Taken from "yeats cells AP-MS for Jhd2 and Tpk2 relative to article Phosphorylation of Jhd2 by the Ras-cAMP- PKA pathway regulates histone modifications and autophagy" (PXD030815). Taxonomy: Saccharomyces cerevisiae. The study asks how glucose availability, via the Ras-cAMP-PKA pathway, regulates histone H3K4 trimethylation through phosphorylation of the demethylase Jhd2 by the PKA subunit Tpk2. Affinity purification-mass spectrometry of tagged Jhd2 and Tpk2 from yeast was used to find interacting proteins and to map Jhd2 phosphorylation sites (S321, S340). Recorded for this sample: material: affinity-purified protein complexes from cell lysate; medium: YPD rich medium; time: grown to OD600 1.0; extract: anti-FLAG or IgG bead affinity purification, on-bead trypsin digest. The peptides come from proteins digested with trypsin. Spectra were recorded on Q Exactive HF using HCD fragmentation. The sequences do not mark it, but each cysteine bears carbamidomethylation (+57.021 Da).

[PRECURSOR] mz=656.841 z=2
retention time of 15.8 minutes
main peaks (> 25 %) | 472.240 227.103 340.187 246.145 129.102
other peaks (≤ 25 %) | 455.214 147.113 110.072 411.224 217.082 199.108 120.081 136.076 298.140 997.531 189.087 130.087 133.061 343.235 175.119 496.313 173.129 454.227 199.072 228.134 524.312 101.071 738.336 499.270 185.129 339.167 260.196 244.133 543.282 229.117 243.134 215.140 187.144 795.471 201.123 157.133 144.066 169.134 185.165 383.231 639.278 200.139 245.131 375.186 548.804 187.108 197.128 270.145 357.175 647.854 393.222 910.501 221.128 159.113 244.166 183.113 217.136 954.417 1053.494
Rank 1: DTVSDGHLEVLK
Conf.: 99%
Mods: none
Theoretical neutral mass: 1311.6670 Da
Bonds covered: 7 of 11
Species: Saccharomyces cerevisiae
Precursor neutral mass: 1311.667 Da
Annotation: 147.113 y1, 260.196 y2, 795.471 y7, 910.501 y8, 997.531 y9, 499.270 y9^2, 548.804 y10^2, 217.082 b2, 954.417 b9, 1053.494 b10, 129.102 y1-H2O, 130.087 y1-NH3, 199.072 b2-H2O, 298.140 b3-H2O, 189.087 a2, 110.072 imm. H